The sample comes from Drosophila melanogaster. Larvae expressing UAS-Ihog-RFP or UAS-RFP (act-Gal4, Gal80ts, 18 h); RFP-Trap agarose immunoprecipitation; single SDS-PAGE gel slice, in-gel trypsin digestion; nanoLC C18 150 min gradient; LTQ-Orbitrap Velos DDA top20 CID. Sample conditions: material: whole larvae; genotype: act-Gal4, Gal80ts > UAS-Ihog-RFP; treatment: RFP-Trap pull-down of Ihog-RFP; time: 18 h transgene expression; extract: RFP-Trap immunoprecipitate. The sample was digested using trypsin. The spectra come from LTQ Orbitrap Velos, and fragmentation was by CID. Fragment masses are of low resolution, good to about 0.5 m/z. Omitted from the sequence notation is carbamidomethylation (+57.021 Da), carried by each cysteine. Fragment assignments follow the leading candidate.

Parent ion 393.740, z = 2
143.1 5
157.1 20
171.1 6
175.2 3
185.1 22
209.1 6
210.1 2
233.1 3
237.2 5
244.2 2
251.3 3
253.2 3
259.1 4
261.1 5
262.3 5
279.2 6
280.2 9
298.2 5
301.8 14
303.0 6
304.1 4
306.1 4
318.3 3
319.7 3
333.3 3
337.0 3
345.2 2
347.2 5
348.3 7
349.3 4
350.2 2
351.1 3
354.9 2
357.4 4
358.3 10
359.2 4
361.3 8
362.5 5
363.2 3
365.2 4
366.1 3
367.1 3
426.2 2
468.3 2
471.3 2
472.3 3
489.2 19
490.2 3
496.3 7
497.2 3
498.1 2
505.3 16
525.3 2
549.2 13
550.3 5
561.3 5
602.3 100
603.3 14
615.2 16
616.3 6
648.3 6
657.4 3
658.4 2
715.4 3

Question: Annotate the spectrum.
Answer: 361.3 = y3 +VDK, 489.2 = y4 +Q, 602.3 = y5 +L, 301.8 = y5^2, 715.4 = y6 +L, 358.3 = y6^2, 185.1 = b2 +AL, 298.2 = b3 +L, 426.2 = b4 +Q, 525.3 = b5 +V, 471.3 = y4-18, 280.2 = b3-18, 157.1 = a2, 490.2 = y4 M+1, 603.3 = y5 M+1

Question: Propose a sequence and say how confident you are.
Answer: ALLQVDK
Confidence in the match: very high, 99%

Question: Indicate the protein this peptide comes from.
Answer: Transcriptional regulator ATRX homolog (XNP, Q9GQN5), residues 443 to 449.

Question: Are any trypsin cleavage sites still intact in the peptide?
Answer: Zero.

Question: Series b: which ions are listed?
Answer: b2, b3, b4 and b5.

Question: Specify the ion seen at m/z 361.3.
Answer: m/z 361.3 = y3; the last 3 residues (VDK), charge 1+.